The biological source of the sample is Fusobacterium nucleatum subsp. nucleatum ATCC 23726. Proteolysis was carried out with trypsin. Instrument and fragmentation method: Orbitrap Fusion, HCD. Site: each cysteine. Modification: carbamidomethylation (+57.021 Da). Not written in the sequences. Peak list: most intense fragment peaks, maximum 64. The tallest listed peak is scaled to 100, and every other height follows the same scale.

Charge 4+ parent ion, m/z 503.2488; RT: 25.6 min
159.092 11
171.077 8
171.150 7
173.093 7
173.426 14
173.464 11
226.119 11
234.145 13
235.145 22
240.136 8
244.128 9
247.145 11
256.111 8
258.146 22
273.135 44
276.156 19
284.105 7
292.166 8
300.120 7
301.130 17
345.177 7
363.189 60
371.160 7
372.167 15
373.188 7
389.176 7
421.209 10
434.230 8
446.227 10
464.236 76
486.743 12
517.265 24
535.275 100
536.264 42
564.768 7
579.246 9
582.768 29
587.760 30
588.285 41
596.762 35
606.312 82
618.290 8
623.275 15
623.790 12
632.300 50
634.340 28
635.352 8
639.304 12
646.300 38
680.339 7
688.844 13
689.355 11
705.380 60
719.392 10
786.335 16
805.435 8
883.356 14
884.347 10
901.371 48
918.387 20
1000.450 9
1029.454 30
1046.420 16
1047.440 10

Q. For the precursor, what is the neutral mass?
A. 2008.966 Da. Working: subtract the proton mass 1.00728 from the m/z, then multiply by 4.

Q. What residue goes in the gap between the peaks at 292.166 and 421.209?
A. The interval measures 129.043 and matches glutamate (E), residue mass 129.043.

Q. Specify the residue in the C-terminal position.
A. K, lysine.

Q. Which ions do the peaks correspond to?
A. 276.156 -> y2 +EK, 363.189 -> y3 +S, 464.236 -> y4 +T, 535.275 -> y5 +A, 606.312 -> y6 +A, 719.392 -> y7 +L, 292.166 -> b2 +KY, 421.209 -> b3 +E, 623.275 -> b5 +DS, 786.335 -> b6 +Y, 901.371 -> b7 +D, 1029.454 -> b8 +K, 596.762 -> b9++ +Y, 646.300 -> b10++ +V, 258.146 -> y2-H2O, 345.177 -> y3-H2O, 173.093 -> y3-H2O++, 446.227 -> y4-H2O, 517.265 -> y5-H2O, 883.356 -> b7-H2O, 884.347 -> b7-NH3, 587.760 -> b9-H2O++, 244.128 -> int DK

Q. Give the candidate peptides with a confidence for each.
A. {"KYEDSYDKYVLAATSEK": "99%"}

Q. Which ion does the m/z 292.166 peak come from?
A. That peak, m/z 292.166, is b2: the first 2 residues (KY), charge 1+.

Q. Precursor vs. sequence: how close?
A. That is an error of +1.6 ppm, since the calculated m/z is 503.2480.

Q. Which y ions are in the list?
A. y2, y3, y4, y5, y6 and y7.

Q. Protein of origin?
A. Probable cytosol aminopeptidase (pepA, Q8RHT8), residues 8 to 24.